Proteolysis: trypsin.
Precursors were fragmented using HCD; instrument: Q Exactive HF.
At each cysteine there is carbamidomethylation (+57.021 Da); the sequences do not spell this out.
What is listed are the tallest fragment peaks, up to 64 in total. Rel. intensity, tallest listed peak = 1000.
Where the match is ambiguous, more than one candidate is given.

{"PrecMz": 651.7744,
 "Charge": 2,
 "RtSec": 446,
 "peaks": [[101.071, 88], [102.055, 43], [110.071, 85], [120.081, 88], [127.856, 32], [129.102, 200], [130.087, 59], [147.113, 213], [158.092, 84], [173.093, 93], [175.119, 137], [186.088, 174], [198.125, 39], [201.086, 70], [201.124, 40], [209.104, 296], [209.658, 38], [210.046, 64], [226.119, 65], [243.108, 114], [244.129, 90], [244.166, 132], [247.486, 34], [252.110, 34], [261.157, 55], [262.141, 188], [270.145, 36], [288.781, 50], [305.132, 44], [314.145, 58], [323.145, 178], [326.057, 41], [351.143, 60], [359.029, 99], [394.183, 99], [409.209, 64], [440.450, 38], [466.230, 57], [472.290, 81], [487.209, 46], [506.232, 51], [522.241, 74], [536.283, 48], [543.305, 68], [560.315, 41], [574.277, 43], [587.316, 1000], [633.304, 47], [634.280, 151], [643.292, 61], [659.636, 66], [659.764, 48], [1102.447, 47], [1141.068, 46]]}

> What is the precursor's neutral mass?
1301.534 Da, from (m/z − 1.00728) × 2.

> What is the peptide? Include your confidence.
AEDDTQHNMNK, secure

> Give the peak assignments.
| m/z | ion |
|---|---|
| 147.11 | y(1) |
| 129.10 | y(1)-H2O |
| 173.09 | a(2) |
| 244.13 | y(2)-NH3 |
| 101.07 | imm Q |
| 110.07 | imm H |
| 201.09 | b(2) |
| 643.29 | y(5) |
| 130.09 | y(1)-NH3 |
| 261.16 | y(2) |
| 506.23 | y(4) |
| 1102.45 | y(9) |
| 102.06 | imm E |

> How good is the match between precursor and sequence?
The theoretical m/z is 651.7726, which gives an error of +2.8 ppm.

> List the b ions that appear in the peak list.
b2.

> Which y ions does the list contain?
y1, y2, y4, y5 and y9.